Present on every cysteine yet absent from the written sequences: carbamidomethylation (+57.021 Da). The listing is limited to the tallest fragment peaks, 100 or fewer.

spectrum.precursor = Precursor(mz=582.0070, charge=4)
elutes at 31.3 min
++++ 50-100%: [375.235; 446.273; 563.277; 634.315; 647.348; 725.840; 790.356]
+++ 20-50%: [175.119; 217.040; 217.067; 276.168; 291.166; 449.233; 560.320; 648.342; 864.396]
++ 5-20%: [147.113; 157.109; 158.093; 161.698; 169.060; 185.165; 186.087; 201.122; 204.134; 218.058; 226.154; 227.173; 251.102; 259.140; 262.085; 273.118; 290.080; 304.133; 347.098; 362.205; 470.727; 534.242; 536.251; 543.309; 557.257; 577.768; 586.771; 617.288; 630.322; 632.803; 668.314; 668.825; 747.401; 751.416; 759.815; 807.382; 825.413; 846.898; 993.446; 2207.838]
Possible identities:
1) PKHEFSVDMTCEGCSNAVTR (very high, 99%)
Theoretical neutral mass: 2323.9984 Da
Error: +0.2 ppm
Explained intensity: 50%
Bonds covered: 14 of 19
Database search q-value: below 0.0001
From protein: Copper transport protein ATOX1 (ATOX1, Q3T0E0)
Precursor neutral mass: 2323.999 Da
Order taken from the database: P1-K2, H3-V7
Matched peaks:
157.109  y1-H2O+
158.093  y1-NH3+
175.119  y1+
186.087  int NA
201.122  int VT
218.058  int GC
226.154  b2+
259.140  y2-NH3+
262.085  int TC
273.118  int SNA
276.168  y2+
290.080  int CE
375.235  y3+
446.273  y4+
470.727  b8++
536.251  b9++
560.320  y5+
577.768  b10-H2O++
586.771  b10++
630.322  y6-NH3+
647.348  y6+
759.815  b13++
790.356  y7-NH3+
807.382  y7+
825.413  b7+
864.396  y8+
993.446  y9+
Likely also present: RHAEQERDELADEIANSASGK [z=4] - y1+ 147.113, y2+ 204.134, y3+ 291.166, y4+ 362.205, y5+ 449.233, y6+ 563.277, y7+ 634.315, y8+ 747.401

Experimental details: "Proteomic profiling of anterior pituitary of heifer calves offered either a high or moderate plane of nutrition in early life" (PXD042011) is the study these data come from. The sample was prepared from Bos taurus. Sample conditions: material: anterior pituitary; time: 21 weeks of age. The peptides come from proteins digested with trypsin. Instrument: Q Exactive HF, HCD.